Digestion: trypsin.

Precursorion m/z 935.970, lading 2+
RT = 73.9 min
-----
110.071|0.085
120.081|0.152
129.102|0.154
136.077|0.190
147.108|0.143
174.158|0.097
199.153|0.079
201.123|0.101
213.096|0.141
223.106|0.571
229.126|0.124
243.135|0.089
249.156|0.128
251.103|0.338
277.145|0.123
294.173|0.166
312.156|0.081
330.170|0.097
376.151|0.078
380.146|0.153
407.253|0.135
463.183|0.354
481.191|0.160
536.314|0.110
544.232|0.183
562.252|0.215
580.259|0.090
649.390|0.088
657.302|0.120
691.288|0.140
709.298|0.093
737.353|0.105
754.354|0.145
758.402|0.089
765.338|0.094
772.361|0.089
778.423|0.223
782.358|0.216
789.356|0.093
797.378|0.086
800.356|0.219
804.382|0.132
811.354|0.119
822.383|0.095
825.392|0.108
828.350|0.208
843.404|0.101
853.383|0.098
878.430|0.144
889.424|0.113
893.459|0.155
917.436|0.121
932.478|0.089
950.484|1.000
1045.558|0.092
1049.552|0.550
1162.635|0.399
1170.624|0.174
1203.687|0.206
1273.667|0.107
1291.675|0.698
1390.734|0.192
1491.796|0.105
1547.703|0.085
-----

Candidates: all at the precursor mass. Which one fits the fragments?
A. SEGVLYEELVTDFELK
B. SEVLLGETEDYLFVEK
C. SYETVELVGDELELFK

Selected: C, SYETVELVGDELELFK. Matched ions (b and y): 1 for A, 0 for B and 16 for C.

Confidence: very strong
Fragment annotation: immonium F = 120.08, y1-H2O = 129.10, immonium Y = 136.08, int. TV = 201.12, a2 = 223.11, int. EL = 243.14, b2 = 251.10, b3 = 380.15, b4-H2O = 463.18, b4 = 481.19, y4 = 536.31, b5-H2O = 562.25, b5 = 580.26, y5 = 649.39, b6-H2O = 691.29, b6 = 709.30, y6 = 778.42, b7-H2O = 804.38, b7 = 822.38, y7 = 893.46, y8-H2O = 932.48, y8 = 950.48, y9 = 1049.55, y10 = 1162.64, y11-H2O = 1273.67, y11 = 1291.68, y12 = 1390.73, y13 = 1491.80